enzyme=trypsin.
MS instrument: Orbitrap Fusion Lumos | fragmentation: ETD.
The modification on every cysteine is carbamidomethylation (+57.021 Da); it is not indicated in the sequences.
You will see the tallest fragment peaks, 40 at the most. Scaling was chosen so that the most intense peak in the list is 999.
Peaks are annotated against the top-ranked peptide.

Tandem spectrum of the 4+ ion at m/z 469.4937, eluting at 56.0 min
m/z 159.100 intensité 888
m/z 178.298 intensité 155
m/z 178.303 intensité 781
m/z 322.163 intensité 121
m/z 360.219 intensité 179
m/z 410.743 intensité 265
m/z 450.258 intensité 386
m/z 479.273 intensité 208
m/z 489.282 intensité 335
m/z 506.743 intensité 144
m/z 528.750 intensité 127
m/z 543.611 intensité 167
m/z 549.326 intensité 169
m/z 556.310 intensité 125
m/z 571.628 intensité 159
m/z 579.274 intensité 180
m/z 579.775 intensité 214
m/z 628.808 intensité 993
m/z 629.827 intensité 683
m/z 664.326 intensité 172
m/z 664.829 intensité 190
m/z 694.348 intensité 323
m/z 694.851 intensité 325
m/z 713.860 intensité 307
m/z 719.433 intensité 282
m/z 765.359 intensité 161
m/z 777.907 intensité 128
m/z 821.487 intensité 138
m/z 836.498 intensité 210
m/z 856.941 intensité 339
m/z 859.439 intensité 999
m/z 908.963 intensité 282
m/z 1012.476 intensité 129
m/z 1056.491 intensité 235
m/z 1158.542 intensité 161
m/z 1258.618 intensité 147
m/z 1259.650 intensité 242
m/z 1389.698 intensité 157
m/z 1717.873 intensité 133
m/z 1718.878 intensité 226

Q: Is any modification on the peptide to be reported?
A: Affirmative: oxidation on M6.

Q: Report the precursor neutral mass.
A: M = (m/z − 1.00728) × 4 = 1873.946 Da.

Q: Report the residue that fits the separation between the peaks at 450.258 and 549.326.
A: The peaks are 99.068 apart, matching valine (V) with residue mass 99.068.

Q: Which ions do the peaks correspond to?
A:
* 836.498 = y7
* 159.100 = z1
* 322.163 = z2
* 450.258 = z3
* 549.326 = z4
* 719.433 = z6
* 360.219 = z6^2
* 410.743 = z7^2
* 479.273 = z8^2
* 556.310 = z10^2
* 629.827 = z11^2
* 694.348 = z12^2
* 489.282 = c4
* 765.359 = c6
* 1056.491 = c9
* 528.750 = c9^2
* 579.274 = c10^2
* 628.808 = c11^2
* 664.326 = c12^2
* 713.860 = c13^2
* 777.907 = c14^2
* 1717.873 = c15
* 859.439 = c15^2
* 821.487 = z7+H
* 1259.650 = z11+H
* 579.775 = c10^2 M+1
* 664.829 = c12^2 M+1
* 694.851 = z12^2 M+1
* 1718.878 = c15 M+1

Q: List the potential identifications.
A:
- FVPQEM(ox)GPHTVAVKYR (0.99)

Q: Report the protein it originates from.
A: Filamin-C (FLNC, Q14315), residues 2278 to 2293.

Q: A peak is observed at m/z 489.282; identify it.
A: m/z 489.282 is assigned as c4, that is, the first 4 residues (FVPQ), charge 1+.

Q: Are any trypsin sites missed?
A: Cleavage did not occur after K14; the total is 1.

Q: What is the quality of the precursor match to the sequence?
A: The theoretical value, m/z 469.4950, yields a relative error of -2.8 ppm.